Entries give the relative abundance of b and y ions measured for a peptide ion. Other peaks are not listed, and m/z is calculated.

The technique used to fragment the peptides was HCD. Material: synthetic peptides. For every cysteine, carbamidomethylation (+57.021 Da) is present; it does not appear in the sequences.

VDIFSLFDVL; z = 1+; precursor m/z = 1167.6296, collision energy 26
937.467   1000 <b8>
675.371   630 <b6>
562.287   620 <b5>
328.187   400 <b3>
1036.535   370 <b9>
475.255   320 <b4>
822.440   320 <b7>

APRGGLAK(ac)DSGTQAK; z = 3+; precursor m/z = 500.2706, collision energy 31
706.337   1000 <y7>
591.310   590 <y6>
623.362   550 <b7>
552.325   440 <b6>
504.278   260 <y5>
438.725   130 <y8(2+)>
876.442   130 <y8>
218.150   100 <y2>
454.751   90 <b9(2+)>
793.468   90 <b8>
397.238   80 <b8(2+)>
447.256   70 <y4>
346.208   60 <y3>
147.113   50 <y1>
714.384   40 <y14(2+)>
325.198   30 <b3>
474.243   30 <y9(2+)>
908.495   30 <b9>
276.666   20 <b6(2+)>
947.479   20 <y9>
312.185   10 <b7(2+)>
498.267   10 <b10(2+)>
665.857   10 <y13(2+)>

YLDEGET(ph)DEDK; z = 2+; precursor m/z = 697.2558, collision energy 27
1117.357   1000 <y9>
277.155   390 <b2>
873.287   370 <y7>
392.182   260 <b3>
1230.441   160 <y10>
1002.330   140 <y8>
521.224   80 <b4>
506.209   60 <y4>
147.113   50 <y1>
687.223   50 <y5>

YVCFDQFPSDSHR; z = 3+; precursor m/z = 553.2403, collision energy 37
698.322   1000 <y6>
399.210   360 <y3>
601.269   310 <y5>
175.119   200 <y1>
349.664   170 <y6(2+)>
845.390   140 <y7>
263.139   100 <b2>
514.237   100 <y4>
1088.476   60 <y9>
685.265   50 <b5>
312.178   40 <y2>
973.449   40 <y8>
570.238   30 <b4>
1235.544   20 <y10>
813.324   10 <b6>

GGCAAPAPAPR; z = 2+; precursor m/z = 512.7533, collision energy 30
608.352   1000 <y6>
679.389   190 <y7>
750.426   130 <y8>
275.081   110 <b3>
417.155   110 <b5>
346.118   80 <b4>
440.262   70 <y4>
304.679   30 <y6(2+)>
272.172   20 <y2>
511.299   20 <y5>
585.245   10 <b7>

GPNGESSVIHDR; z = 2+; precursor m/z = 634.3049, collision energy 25
813.421   1000 <y7>
999.485   540 <y9>
540.289   510 <y4>
427.205   490 <y3>
1113.528   440 <y10>
726.389   360 <y6>
605.794   280 <y11(2+)>
942.464   270 <y8>
175.119   240 <y1>
290.146   240 <y2>
455.188   240 <b5>
557.268   200 <y10(2+)>
500.246   160 <y9(2+)>
1093.491   160 <b11>
639.357   150 <y5>
841.405   150 <b9>
978.464   150 <b10>
155.081   140 <b2>
269.124   140 <b3>
728.321   140 <b8>
542.221   120 <b6>
326.146   100 <b4>

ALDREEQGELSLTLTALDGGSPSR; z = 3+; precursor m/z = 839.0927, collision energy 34
560.279   1000 <y6>
960.474   740 <y10>
788.390   700 <y8>
675.306   660 <y7>
1028.464   580 <b9>
859.427   500 <y9>
1141.548   300 <b10>
359.204   270 <y3>
1073.559   260 <y11>
842.400   250 <b7>
1174.606   250 <y12>
1228.580   210 <b11>
514.736   180 <b9(2+)>
1341.664   180 <b12>
721.860   170 <b13(2+)>
614.794   150 <b11(2+)>
446.236   140 <y4>
714.342   140 <b6>
175.119   130 <y1>
503.257   130 <y5>
899.422   130 <b8>
571.278   100 <b10(2+)>
1442.712   60 <b13>
185.128   50 <b2>
300.155   50 <b3>
1287.690   50 <y13>
1374.722   50 <y14>
450.215   30 <b8(2+)>
585.299   30 <b5>
262.151   20 <y2>
421.704   20 <b7(2+)>
456.257   20 <b4>
828.926   20 <b15(2+)>
394.698   10 <y8(2+)>
864.444   10 <b16(2+)>
1555.796   10 <b14>

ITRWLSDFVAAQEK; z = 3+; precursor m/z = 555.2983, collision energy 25
546.288   1000 <y5>
645.357   340 <y6>
1019.531   340 <b8>
872.462   280 <b7>
475.251   220 <y4>
510.269   140 <b8(2+)>
775.902   110 <y13(2+)>
436.735   90 <b7(2+)>
792.425   80 <y7>
323.182   70 <y6(2+)>
907.452   70 <y8>
670.404   60 <b5>
559.803   50 <b9(2+)>
757.436   50 <b6>
396.716   40 <y7(2+)>
404.214   40 <y3>
557.319   40 <b4>
725.378   40 <y12(2+)>
759.391   40 <b13(2+)>
994.484   40 <y9>
147.113   30 <y1>
273.648   30 <y5(2+)>
276.155   30 <y2>
1118.599   30 <b9>
215.139   20 <b2>
379.221   20 <b6(2+)>
371.240   10 <b3>
454.230   10 <y8(2+)>